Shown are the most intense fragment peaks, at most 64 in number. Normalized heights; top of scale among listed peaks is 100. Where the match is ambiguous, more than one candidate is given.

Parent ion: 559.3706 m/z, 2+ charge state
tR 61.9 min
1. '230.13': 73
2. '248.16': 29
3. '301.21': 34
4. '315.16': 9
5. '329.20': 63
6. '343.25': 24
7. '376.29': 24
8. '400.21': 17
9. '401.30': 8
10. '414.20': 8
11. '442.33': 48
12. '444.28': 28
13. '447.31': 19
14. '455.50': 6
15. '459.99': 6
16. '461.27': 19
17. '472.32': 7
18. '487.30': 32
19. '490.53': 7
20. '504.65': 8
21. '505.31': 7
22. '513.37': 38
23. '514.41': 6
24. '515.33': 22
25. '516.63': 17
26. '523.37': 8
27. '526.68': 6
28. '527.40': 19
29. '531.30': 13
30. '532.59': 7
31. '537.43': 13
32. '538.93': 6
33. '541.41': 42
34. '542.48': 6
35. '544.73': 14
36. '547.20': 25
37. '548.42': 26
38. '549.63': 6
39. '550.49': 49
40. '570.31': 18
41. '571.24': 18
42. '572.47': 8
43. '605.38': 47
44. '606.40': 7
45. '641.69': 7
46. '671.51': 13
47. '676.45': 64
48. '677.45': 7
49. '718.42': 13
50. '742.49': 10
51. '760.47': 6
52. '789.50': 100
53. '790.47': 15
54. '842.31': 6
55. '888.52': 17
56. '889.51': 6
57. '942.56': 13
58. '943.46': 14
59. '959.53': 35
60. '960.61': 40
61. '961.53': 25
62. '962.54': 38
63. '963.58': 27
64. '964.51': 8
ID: (tmt)-VIAGTAK(tmt)
Confidence in the match: 99%
Modified residues: a TMT 6/10/11-plex tag on the N-terminus and a TMT 6/10/11-plex tag on K7 | Precursor error: -0.5 ppm | Share of listed intensity explained: 45% | Bonds covered: 6 of 6 | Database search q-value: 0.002 | Protein match: Mitochondrial inner membrane m-AAA protease component paraplegin (Spg7, Q3ULF4) | Residues: 552-558 | Measured neutral mass: 1116.727 Da | Residues whose order the peaks leave open: none
Peak assignments: 376.29 y1, 447.31 y2, 548.42 y3, 605.38 y4, 676.45 y5, 789.50 y6, 329.20 b1, 442.33 b2, 513.37 b3, 570.31 b4, 671.51 b5, 742.49 b6, 531.30 y3-NH3, 301.21 a1, 414.20 a2, 550.49 p-H2O²⁺, 514.41 b3 isotope, 606.40 y4 isotope, 677.45 y5 isotope, 790.47 y6 isotope

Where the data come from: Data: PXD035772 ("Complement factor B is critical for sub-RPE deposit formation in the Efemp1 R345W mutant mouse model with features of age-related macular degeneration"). This one is from Mus musculus. The protease used was trypsin. How were the spectra acquired? On Orbitrap Fusion Lumos, using CID. Fragment m/z values are accurate only to about 0.5.